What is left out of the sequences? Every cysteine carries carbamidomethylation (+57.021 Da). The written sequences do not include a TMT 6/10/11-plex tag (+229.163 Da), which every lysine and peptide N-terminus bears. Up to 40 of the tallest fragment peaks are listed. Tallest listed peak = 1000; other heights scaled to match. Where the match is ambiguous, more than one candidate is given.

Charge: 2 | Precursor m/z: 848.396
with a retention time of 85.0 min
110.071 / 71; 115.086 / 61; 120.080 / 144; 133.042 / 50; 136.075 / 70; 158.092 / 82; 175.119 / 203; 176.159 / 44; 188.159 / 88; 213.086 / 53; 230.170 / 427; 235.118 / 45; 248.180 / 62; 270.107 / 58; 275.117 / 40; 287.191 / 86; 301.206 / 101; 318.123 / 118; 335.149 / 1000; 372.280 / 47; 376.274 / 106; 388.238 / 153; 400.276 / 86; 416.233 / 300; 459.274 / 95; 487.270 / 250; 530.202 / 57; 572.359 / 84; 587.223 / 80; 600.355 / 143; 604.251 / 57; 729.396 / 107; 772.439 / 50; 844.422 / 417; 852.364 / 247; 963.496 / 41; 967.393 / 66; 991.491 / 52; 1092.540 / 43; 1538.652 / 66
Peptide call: GEALEDFTGPDCR
Posterior probability: 0.99
Monoisotopic mass: 1694.7773 Da | Share of listed intensity explained: 82% | From protein: Transport and Golgi organization protein 1 homolog (MIA3, Q5JRA6) | Residues: 50-62
Fragment annotation:
120.080,F immonium
133.042,C(cam) immonium
158.092,y1-NH3
175.119,y1
213.086,int. PD
230.170,intact tag
270.107,int. GPD
287.191,b1
318.123,y2-NH3
335.149,y2
388.238,a2
416.233,b2
459.274,a3
487.270,b3
530.202,y4-NH3
572.359,a4
587.223,y5-NH3
600.355,b4
604.251,y5
729.396,b5
844.422,b6
852.364,y7
963.496,a7
967.393,y8
991.491,b7
1092.540,b8

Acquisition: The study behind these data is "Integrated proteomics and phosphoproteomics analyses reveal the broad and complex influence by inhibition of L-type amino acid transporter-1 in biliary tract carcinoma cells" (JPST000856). Sample from Homo sapiens. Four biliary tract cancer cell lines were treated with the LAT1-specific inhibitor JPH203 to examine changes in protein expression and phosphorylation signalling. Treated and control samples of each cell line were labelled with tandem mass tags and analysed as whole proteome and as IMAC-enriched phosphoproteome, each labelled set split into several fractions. Experimental condition: strain: KKU-100; material: biliary tract cancer cells; extract: whole proteome. The peptides come from proteins digested with trypsin. MS/MS acquired on Q Exactive.